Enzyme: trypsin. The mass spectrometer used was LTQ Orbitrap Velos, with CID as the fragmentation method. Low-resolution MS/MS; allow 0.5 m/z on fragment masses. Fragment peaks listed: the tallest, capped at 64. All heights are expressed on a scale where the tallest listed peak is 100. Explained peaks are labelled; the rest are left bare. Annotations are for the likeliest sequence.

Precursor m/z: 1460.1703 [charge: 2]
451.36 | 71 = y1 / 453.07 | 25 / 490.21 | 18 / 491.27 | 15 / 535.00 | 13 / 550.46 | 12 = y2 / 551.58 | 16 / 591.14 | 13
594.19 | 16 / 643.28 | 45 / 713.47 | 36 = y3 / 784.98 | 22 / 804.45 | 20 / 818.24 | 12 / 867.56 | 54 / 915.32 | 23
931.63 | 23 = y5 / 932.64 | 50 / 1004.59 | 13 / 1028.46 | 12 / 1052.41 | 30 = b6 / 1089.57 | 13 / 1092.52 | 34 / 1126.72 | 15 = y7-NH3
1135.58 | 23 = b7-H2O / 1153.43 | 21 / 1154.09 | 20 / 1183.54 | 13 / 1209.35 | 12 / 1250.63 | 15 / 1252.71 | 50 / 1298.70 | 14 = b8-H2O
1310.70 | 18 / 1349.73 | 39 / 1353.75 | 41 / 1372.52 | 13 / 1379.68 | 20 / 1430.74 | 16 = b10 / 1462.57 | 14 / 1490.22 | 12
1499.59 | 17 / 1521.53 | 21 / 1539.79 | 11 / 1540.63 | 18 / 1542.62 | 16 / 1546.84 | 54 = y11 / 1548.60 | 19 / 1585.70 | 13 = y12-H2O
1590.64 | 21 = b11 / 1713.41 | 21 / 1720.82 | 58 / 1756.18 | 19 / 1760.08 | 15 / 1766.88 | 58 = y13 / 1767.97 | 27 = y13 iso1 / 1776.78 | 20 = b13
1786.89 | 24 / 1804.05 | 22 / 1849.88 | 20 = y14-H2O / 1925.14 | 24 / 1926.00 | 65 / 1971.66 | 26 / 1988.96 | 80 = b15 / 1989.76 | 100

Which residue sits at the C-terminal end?
Lysine (K)

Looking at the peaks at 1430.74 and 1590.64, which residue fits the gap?
Measured gap 159.90 versus residue mass 160.03: a match to cysteine (C) with carbamidomethylation.

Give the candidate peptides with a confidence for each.
(ac)-M(ox)DGEEK(itraq8)TYGGC(cam)EGPDAM(ox)YVK(itraq8) (confidence 0.99)

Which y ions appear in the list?
y1, y2, y3, y5, y11 and y13.

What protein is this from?
Elongin-C (Eloc, P83941, Rattus norvegicus), residues 1 to 20; the same sequence is also encoded elsewhere (other genes: 6).